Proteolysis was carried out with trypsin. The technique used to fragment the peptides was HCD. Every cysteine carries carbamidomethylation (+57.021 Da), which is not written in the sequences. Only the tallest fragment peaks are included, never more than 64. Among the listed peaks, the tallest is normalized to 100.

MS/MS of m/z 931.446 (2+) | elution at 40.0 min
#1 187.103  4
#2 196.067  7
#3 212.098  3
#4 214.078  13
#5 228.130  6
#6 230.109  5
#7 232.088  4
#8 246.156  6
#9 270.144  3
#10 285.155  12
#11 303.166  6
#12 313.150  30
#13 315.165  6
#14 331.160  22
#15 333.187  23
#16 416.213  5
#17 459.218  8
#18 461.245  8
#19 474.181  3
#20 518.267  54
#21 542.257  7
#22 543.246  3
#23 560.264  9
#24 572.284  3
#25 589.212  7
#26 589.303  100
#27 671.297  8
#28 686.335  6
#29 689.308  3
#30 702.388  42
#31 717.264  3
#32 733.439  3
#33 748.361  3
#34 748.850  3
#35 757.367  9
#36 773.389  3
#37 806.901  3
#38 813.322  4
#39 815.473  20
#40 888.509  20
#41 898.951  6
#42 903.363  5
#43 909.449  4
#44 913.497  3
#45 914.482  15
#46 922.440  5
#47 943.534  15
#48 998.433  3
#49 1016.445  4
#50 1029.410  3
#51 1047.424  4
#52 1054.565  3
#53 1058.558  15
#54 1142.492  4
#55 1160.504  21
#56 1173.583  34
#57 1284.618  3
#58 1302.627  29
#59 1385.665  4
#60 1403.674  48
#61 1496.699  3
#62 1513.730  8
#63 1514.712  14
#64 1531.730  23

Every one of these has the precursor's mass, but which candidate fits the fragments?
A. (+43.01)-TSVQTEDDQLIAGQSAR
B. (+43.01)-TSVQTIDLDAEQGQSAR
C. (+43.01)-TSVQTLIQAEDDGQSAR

Answer: A
Matched fragment ions of the b and y series: 19 for A, 10 for B and 11 for C.

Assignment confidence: 0.99
Identified fragments:
- y6, 589.303
- y5, 518.267
- y13, 1403.674
- y7, 702.388
- y11, 1173.583
- b3-18, 313.150
- y12, 1302.627
- y3, 333.187
- y14, 1531.730
- b3, 331.160
- b10, 1160.504
- y8, 815.473
- y9, 943.534
- y10, 1058.558
- y14-17, 1514.712
- b5, 560.264
- y14-18(2+), 757.367
- b6-18, 671.297
- y14-18, 1513.730
- y4, 461.245
- b4, 459.218
- b5-18, 542.257
- y2, 246.156
- a3, 303.166
- SVQ internal, 315.165
- SVQT internal, 416.213
- parent-18(2+), 922.440
- y13-18, 1385.665
- b9, 1047.424
- b10-18, 1142.492
- y12-18, 1284.618
- b9-18, 1029.410
- b6, 689.308
- b5-17, 543.246
- y15-18(2+), 806.901
- QTED internal, 474.181